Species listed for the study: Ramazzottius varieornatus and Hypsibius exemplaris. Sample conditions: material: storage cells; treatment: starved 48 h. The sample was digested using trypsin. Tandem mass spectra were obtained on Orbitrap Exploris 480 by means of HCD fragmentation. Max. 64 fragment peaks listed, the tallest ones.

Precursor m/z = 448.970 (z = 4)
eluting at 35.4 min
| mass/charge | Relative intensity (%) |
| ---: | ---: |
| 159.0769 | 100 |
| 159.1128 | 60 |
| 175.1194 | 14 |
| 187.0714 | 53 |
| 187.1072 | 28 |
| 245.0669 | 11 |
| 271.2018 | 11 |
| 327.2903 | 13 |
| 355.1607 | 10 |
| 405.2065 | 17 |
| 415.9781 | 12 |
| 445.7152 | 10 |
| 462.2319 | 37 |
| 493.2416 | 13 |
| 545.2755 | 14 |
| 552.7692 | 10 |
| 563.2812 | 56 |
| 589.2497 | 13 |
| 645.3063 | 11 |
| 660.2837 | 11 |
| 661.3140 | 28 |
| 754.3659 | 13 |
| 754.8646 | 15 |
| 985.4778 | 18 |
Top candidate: DAVSVAQHHDAVTGTER
ID confidence: 99%
PTMs: none | Share of listed intensity explained: 84% | Backbone bonds with an ion: 8 of 16 | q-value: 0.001 | Source protein: Alpha-mannosidase (BV898_09373, A0A1W0WMU0) | Neutral mass: 1791.851 Da | Order not shown by the fragments: D1-A2, S4-V5, A6-H8, H9-V12, T15-E16
Fragment matches: 159.0769: a2 | 159.1128: int(VS-CO) | 175.1194: y1 | 187.0714: b2 | 187.1072: int(VS) | 355.1607: b4-H2O | 405.2065: y3 | 462.2319: y4 | 493.2416: y9²⁺ | 545.2755: y5-H2O | 552.7692: y10-H2O²⁺ | 563.2812: y5 | 661.3140: y12²⁺ | 754.3659: y14²⁺ | 754.8646: y14²⁺ iso1 | 985.4778: y9